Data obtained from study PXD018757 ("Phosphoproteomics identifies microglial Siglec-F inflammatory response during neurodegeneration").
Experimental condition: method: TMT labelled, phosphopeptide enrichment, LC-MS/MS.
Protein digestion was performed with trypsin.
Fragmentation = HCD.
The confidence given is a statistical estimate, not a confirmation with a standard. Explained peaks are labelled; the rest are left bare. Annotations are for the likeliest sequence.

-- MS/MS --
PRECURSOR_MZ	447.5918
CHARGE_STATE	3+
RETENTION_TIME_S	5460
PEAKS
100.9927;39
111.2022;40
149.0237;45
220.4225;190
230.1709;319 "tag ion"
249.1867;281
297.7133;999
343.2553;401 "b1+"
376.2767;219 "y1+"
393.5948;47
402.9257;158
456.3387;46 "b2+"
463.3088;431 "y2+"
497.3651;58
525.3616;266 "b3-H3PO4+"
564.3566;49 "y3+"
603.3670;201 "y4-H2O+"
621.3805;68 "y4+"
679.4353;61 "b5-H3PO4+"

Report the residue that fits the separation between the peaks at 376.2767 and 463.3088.
Taking the difference yields 87.0321, in agreement with serine (S), residue mass 87.0320.

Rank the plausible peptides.
(tmt)-LLS(ph)PGTSK(tmt) - high, 99%

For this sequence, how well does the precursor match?
m/z (calc) = 447.5912; error = +1.3 ppm.

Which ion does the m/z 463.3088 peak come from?
m/z 463.3088 is due to y2+, that is, the last 2 residues (SK), charge 1+.

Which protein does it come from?
Intersectin-1 (Itsn1, Q9Z0R4), residues 1128 to 1135.